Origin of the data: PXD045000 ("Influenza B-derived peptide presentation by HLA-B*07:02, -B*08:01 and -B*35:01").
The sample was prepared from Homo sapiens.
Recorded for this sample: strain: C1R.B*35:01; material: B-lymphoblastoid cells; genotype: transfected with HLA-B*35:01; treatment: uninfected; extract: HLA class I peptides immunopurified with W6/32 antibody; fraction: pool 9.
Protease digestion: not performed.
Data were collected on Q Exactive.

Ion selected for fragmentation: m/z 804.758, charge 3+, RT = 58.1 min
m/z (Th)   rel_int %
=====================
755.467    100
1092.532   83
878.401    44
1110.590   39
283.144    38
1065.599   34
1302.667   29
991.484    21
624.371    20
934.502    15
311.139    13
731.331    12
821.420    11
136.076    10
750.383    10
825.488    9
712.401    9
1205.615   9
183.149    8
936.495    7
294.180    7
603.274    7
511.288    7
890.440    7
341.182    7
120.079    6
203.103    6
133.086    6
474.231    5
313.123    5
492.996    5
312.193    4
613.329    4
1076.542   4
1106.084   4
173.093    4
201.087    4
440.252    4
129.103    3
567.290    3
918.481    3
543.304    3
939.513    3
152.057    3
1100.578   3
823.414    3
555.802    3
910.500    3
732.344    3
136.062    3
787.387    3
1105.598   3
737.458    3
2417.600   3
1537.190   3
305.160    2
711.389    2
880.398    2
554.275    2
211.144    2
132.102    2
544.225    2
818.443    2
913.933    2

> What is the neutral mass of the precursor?
By the relation M = (m/z − 1.00728) × 3, M is 2411.252 Da.

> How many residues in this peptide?
Its length is 22 residues.

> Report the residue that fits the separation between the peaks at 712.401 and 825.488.
The two peaks differ by 113.087; this matches leucine or isoleucine (L/I), residue mass 113.084.

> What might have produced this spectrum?
AENGKLVINGNPITIFQERDPS (confidence 0.99)

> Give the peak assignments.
{"imm(F)": 120.079, "a2": 173.093, "int PI-CO": 183.149, "b2": 201.087, "y2": 203.103, "int PI": 211.144, "int PIT-H2O": 294.180, "int PIT": 312.193, "y4": 474.231, "b11 2+": 555.802, "y5": 603.274, "b6": 613.329, "b14 2+": 711.389, "b7": 712.401, "y6": 731.331, "b8": 825.488, "y7": 878.401, "y8": 991.484, "y9": 1092.532, "b11": 1110.590, "y10": 1205.615, "y11": 1302.667}

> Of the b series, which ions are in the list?
b2, b6, b7, b8, b11 and b14.

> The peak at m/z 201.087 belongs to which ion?
What appears at m/z 201.087 is b2, namely the first 2 residues (AE), charge 1+.

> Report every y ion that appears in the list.
y2, y4, y5, y6, y7, y8, y9, y10 and y11.

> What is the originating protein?
Glyceraldehyde-3-phosphate dehydrogenase (GAPDH, P04406), residues 62 to 83.